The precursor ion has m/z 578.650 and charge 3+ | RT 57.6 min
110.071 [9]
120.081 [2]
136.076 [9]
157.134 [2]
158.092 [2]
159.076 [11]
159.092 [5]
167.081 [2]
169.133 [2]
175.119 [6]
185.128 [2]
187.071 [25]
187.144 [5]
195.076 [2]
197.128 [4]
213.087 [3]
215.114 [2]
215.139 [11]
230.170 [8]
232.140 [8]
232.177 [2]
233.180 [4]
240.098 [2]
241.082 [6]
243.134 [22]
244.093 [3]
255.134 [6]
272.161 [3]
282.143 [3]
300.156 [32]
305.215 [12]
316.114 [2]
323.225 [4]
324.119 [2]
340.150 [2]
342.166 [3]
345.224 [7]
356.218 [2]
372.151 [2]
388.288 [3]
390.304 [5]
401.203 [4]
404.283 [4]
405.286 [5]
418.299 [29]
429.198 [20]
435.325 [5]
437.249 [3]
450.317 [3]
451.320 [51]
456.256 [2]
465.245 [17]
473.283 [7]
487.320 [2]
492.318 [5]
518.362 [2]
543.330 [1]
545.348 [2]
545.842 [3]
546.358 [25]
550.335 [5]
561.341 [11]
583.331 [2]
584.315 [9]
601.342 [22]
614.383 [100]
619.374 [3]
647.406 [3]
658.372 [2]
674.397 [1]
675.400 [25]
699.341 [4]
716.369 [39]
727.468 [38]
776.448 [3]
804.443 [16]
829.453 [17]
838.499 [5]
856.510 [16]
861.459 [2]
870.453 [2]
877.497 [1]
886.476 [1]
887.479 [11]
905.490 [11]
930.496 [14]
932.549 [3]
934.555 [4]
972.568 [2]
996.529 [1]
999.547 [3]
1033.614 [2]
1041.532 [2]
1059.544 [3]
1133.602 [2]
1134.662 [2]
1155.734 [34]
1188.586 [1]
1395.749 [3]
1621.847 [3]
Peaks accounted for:
m/z 158.092: y1-17
m/z 175.119: y1
m/z 215.114: y2-17
m/z 232.140: y2
m/z 305.215: intact tag
m/z 345.224: y3
m/z 372.151: internal DQQ
m/z 390.304: a1
m/z 418.299: b1
m/z 456.256: y4-17
m/z 473.283: y4
m/z 518.362: a2
m/z 546.358: b2
m/z 584.315: y5-17
m/z 601.342: y5
m/z 647.406: a3
m/z 658.372: b3-17
m/z 675.400: b3
m/z 699.341: y6-17
m/z 716.369: y6
m/z 776.448: a4
m/z 804.443: b4
m/z 829.453: y7
m/z 877.497: a5
m/z 887.479: b5-18
m/z 905.490: b5
m/z 930.496: y8
m/z 1041.532: y9-18
m/z 1059.544: y9
m/z 1133.602: b7
m/z 1188.586: y10
ID: (tmtpro)-LQEETLDQQLGR (very strong)
Mods: a TMTpro tag on the N-terminus
Elemental formula: C67[13C]7H125N19[15N]2O26
Calculated mass: 1732.9280 Da
Cleavages seen: 11 of 11
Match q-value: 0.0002
Protein match: NPC intracellular cholesterol transporter 1 (Npc1, G3V7K5)
Species: Rattus norvegicus

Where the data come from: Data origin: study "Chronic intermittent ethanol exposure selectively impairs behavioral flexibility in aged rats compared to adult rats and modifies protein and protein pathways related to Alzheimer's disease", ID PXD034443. Sample from Rattus norvegicus. Sample conditions: material: hippocampus; time: aged (70 weeks old at start); tmt mix: ethanol gavage and water gavage rats; fraction: 14. Proteolysis: trypsin. Mass spectrometer used: Q Exactive HF.